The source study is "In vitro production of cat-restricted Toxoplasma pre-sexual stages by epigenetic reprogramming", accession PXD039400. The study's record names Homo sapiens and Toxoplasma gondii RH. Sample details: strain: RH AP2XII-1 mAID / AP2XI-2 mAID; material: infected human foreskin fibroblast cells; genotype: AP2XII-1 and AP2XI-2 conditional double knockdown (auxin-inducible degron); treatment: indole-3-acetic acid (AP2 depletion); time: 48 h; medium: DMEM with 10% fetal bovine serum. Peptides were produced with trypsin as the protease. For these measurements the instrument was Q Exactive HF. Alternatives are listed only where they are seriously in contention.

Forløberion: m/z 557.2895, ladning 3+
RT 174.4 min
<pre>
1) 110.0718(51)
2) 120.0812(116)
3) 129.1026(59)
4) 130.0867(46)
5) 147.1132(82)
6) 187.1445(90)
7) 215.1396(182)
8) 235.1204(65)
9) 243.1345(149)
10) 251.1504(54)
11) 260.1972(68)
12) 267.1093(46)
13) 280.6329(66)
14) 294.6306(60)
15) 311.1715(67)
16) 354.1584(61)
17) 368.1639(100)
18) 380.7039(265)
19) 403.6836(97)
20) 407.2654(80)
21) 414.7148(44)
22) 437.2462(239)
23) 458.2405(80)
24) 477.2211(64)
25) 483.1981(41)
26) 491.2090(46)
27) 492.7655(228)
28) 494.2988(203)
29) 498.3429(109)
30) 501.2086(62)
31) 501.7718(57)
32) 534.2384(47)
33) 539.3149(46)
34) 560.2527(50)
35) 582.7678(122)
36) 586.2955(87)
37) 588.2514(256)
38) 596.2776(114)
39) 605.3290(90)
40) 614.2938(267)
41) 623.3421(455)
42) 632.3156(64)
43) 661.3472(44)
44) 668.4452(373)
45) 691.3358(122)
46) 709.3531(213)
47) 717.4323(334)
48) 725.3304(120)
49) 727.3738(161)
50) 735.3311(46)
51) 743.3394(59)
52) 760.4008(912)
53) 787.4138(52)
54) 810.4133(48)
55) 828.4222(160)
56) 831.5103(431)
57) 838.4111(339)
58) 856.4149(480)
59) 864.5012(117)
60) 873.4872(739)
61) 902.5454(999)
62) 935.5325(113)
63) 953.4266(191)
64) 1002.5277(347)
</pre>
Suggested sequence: PHESHFAFPNVFLK
Posterior probability: 99%
Modified residues: none
Chemical formula: C81H112N20O19
Theoretical neutral mass: 1668.8413 Da
Precursor error: +3.2 ppm
Cleavages seen: 9 of 13
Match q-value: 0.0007
Taxon: Toxoplasma gondii
Fragment annotation:
<pre>
1) 110.0718(51) (Imm-H)
2) 120.0812(116) (Imm-F)
3) 129.1026(59) (y1-H2O)
4) 130.0867(46) (y1-NH3)
5) 147.1132(82) (y1)
6) 187.1445(90) (?)
7) 215.1396(182) (?)
8) 235.1204(65) (b2)
9) 243.1345(149) (?)
10) 251.1504(54) (?)
11) 260.1972(68) (y2)
12) 267.1093(46) (?)
13) 280.6329(66) (?)
14) 294.6306(60) (b5++)
15) 311.1715(67) (int. PNV)
16) 354.1584(61) (?)
17) 368.1639(100) (b6++)
18) 380.7039(265) (?)
19) 403.6836(97) (b7++)
20) 407.2654(80) (y3)
21) 414.7148(44) (?)
22) 437.2462(239) (?)
23) 458.2405(80) (int. FPNV)
24) 477.2211(64) (b8++)
25) 483.1981(41) (?)
26) 491.2090(46) (?)
27) 492.7655(228) (?)
28) 494.2988(203) (?)
29) 498.3429(109) (?)
30) 501.2086(62) (int. ESHF)
31) 501.7718(57) (?)
32) 534.2384(47) (?)
33) 539.3149(46) (?)
34) 560.2527(50) (?)
35) 582.7678(122) (b10++)
36) 586.2955(87) (?)
37) 588.2514(256) (b5)
38) 596.2776(114) (?)
39) 605.3290(90) (?)
40) 614.2938(267) (?)
41) 623.3421(455) (?)
42) 632.3156(64) (?)
43) 661.3472(44) (?)
44) 668.4452(373) (?)
45) 691.3358(122) (?)
46) 709.3531(213) (?)
47) 717.4323(334) (y6)
48) 725.3304(120) (?)
49) 727.3738(161) (?)
50) 735.3311(46) (b6)
51) 743.3394(59) (?)
52) 760.4008(912) (?)
53) 787.4138(52) (?)
54) 810.4133(48) (?)
55) 828.4222(160) (?)
56) 831.5103(431) (?)
57) 838.4111(339) (?)
58) 856.4149(480) (?)
59) 864.5012(117) (y7)
60) 873.4872(739) (?)
61) 902.5454(999) (?)
62) 935.5325(113) (y8)
63) 953.4266(191) (b8)
64) 1002.5277(347) (?)
</pre>